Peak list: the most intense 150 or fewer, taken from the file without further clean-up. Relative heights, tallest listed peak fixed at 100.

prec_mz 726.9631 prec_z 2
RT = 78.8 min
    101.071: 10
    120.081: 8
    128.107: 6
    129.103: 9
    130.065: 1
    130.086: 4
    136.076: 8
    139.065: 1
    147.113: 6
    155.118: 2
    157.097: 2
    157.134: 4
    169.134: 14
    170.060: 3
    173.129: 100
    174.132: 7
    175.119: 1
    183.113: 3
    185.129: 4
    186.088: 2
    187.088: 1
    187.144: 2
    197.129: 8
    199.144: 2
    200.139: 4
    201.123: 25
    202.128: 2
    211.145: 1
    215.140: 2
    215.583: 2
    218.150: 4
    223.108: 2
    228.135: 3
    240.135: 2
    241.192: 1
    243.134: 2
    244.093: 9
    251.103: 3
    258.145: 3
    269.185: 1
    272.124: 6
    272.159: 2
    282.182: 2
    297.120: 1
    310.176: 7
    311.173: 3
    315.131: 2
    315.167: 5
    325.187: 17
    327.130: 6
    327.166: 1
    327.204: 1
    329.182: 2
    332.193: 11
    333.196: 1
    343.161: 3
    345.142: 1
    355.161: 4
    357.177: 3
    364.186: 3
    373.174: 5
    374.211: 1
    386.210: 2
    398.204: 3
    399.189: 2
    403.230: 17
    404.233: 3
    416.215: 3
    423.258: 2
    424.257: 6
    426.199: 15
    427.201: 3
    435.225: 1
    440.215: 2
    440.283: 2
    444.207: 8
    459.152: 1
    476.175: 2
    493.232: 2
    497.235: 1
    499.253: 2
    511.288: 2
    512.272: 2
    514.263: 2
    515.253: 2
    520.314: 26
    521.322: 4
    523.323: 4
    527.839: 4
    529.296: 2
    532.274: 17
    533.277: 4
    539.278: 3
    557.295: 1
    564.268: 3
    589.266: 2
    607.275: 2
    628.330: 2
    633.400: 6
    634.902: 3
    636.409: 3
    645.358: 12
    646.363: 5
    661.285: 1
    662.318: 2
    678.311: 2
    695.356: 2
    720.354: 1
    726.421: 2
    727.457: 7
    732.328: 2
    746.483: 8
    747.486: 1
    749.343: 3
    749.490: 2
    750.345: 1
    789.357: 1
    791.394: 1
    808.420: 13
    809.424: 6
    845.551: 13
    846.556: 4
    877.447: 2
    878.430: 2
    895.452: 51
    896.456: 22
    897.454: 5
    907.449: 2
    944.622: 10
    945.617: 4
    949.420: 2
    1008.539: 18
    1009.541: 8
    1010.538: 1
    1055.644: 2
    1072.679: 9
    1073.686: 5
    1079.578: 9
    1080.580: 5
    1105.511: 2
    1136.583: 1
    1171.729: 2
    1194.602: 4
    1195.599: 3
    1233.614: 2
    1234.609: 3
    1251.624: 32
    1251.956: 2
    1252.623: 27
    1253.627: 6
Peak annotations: 147.113 = y1 +K | 310.176 = y2 +Y | 423.258 = y3 +I | 520.314 = y4 +P | 633.400 = y5 +I | 746.483 = y6 +I | 845.551 = y7 +V | 944.622 = y8 +V | 1072.679 = y9 +Q | 634.902 = y11(2+) +PV | 185.129 = b2 +LA | 282.182 = b3 +P | 129.103 = y1-18 | 130.086 = y1-17 | 1055.644 = y9-17 | 157.134 = a2 | 101.071 = Imm-Q | 136.076 = Imm-Y | 521.322 = y4 iso1 | 747.486 = y6 iso1 | 846.556 = y7 iso1 | 945.617 = y8 iso1 | 1073.686 = y9 iso1
Best candidate: LAPVQVVIIPIYK (99%)
PTMs: none | Molecular formula: C72H121N15O16 | Mass error: +0.1 ppm | Explained intensity: 17% | Cleavages seen: 11 of 12 | Protein match: Proline--tRNA ligase (proS, D8DWB5) | Position in protein: 300-312 | Protein's organism: Segatella baroniae | Precursor neutral mass: 1451.912 Da

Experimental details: Derived from Segatella baroniae B14. Recorded for this sample: strain: B14; material: cells; medium: M2-B. The sample was digested using trypsin. The spectra come from Q Exactive HF, and fragmentation was by HCD.